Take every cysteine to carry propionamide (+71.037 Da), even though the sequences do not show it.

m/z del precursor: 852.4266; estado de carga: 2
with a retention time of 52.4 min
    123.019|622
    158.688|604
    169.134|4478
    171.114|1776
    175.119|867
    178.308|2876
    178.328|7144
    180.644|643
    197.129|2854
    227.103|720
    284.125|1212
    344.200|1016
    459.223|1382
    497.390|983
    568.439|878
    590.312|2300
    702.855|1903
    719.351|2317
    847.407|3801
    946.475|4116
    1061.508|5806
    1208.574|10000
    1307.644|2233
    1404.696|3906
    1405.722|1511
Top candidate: LGEPVFDVQECQIR
Match confidence: firm, 99%
Molecular formula: C74H118N20O24S; Calculated monoisotopic mass: 1702.8349 Da; Mass error: +2.2 ppm; Bond coverage: 10 of 13; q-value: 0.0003; Measured neutral mass: 1702.839 Da; Order taken from the database: L1-G2, C11-I13
Peaks accounted for: y1 at 175.12 | y4 at 590.31 | y5 at 719.35 | y6 at 847.41 | y7 at 946.48 | y8 at 1061.51 | y9 at 1208.57 | y10 at 1307.64 | y11 at 1404.70 | y11++ at 702.86 | b2 at 171.11 | internal-PV-CO at 169.13 | internal-PV at 197.13 | internal-EP at 227.10 | internal-GEP at 284.13 | internal-PVF at 344.20 | internal-PVFD at 459.22

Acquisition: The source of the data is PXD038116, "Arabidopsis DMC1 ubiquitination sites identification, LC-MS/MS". Conditions of this sample: organism: Arabidopsis thaliana; material: recombinant DMC1 protein purified from Escherichia coli; treatment: in vitro ubiquitination assay. Proteins were proteolysed with trypsin. The instrument was Orbitrap Fusion Lumos.